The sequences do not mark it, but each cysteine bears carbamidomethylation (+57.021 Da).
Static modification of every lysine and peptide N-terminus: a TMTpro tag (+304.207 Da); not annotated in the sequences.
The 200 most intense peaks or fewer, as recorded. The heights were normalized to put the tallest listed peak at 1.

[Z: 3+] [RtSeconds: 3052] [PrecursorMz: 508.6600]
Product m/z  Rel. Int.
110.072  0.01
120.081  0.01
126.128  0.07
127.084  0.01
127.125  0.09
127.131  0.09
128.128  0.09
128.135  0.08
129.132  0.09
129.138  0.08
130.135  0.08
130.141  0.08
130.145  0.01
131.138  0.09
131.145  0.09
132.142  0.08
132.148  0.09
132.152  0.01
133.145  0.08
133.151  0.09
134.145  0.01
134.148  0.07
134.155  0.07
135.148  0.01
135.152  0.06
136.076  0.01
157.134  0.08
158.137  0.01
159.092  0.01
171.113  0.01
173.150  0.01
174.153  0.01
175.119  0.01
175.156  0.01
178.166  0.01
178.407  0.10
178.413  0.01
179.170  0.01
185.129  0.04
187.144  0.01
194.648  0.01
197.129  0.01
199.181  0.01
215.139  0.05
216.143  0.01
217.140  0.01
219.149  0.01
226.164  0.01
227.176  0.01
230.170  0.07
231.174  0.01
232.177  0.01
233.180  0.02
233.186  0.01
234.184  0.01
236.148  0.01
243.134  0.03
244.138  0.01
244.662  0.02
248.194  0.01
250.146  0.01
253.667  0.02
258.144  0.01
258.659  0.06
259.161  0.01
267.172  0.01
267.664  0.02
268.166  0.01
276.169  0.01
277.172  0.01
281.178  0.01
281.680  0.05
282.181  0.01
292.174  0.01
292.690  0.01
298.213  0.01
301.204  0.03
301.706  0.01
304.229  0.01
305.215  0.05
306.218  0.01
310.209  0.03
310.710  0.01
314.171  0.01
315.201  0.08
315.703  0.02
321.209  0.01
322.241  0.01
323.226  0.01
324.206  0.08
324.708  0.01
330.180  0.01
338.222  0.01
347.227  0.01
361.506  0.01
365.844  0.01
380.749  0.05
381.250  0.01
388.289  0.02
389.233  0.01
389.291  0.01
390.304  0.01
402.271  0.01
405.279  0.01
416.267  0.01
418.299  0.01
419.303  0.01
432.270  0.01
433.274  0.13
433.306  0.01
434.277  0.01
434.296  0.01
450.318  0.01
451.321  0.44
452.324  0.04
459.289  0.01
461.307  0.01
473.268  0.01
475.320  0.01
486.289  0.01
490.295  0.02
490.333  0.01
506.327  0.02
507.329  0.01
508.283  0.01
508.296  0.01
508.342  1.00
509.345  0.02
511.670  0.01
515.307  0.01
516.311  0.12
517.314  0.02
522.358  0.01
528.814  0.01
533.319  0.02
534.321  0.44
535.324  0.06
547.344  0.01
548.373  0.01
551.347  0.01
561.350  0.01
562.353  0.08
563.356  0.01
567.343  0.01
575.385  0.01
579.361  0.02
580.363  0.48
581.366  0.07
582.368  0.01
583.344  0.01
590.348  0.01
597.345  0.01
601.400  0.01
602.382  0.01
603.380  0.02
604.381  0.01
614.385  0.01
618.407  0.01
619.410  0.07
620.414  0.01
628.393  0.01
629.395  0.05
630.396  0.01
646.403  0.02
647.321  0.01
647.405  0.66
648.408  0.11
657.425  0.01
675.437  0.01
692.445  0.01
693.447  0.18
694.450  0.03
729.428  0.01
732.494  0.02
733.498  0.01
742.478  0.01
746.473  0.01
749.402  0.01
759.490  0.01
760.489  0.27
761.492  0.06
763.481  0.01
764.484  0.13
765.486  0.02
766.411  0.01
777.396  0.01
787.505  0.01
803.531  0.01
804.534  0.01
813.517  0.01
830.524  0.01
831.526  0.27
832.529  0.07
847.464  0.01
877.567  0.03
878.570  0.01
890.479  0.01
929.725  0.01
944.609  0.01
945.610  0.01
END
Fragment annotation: 451.32 y1 +K, 226.16 y1^2+, 580.36 y2 +E, 693.45 y3 +L, 347.23 y3^2+, 764.48 y4 +A, 877.57 y5 +L, 433.27 b1 +Q, 534.32 b2 +T, 647.41 b3 +L, 760.49 b4 +L, 831.53 b5 +A, 944.61 b6 +L, 434.30 y1-NH3, 562.35 y2-H2O, 281.68 y2-H2O^2+, 675.44 y3-H2O, 338.22 y3-H2O^2+, 746.47 y4-H2O, 516.31 b2-H2O, 629.40 b3-H2O, 742.48 b4-H2O, 813.52 b5-H2O, 405.28 a1, 506.33 a2, 619.41 a3, 732.49 a4, 803.53 a5, 157.13 internal LA-CO, 185.13 internal LA, 187.14 internal TL-CO, 197.13 internal TL-H2O, 199.18 internal LL-CO, 215.14 internal TL, 227.18 internal LL, 243.13 internal LE, 298.21 internal LLA, 314.17 internal ALE, 305.22 intact tag, 126.13 reporter, 127.13 reporter, 127.13 reporter, 128.13 reporter, 128.14 reporter, 129.13 reporter, 129.14 reporter, 130.14 reporter, 130.14 reporter, 130.15 reporter, 131.14 reporter, 131.15 reporter, 132.14 reporter, 132.15 reporter, 132.15 reporter, 133.15 reporter, 133.15 reporter, 134.15 reporter, 134.15 reporter, 134.16 reporter, 135.15 reporter, 135.15 reporter, 158.14 internal LA-CO isotope, 216.14 internal TL isotope, 244.14 internal LE isotope, 282.18 y2-H2O^2+ isotope, 306.22 intact tag isotope, 434.28 b1 isotope, 452.32 y1 isotope, 507.33 a2 isotope, 517.31 b2-H2O isotope, 535.32 b2 isotope, 563.36 y2-H2O isotope, 581.37 y2 isotope, 582.37 y2 2nd isotope, 620.41 a3 isotope, 630.40 b3-H2O isotope, 648.41 b3 isotope, 694.45 y3 isotope, 733.50 a4 isotope, 761.49 b4 isotope, 765.49 y4 isotope, 804.53 a5 isotope, 832.53 b5 isotope, 878.57 y5 isotope, 945.61 b6 isotope
Peptide: QTLLALEK, 99%
Chemical formula: C57[13C]14H124N12[15N]4O19; Theoretical neutral mass: 1522.9580 Da; Share of listed intensity explained: 73%; Backbone bonds with an ion: 7 of 7; Protein's organism: Homo sapiens; Precursor neutral mass: 1522.958 Da; Stretches of unproven order: none

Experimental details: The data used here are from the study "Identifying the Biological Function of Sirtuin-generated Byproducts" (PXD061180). Taxonomy: Homo sapiens. Recorded for this sample: strain: HCT116; material: cell lysate; extract: soluble fraction after 48-58 °C heat gradient; multiplexed treatments: water control, O-acetyl-ADP-ribose, ADP-ribose, nicotinamide, NAD, AMP (1 mM each). The protease here was trypsin. Fragmentation: HCD; instrument: Orbitrap Fusion Lumos.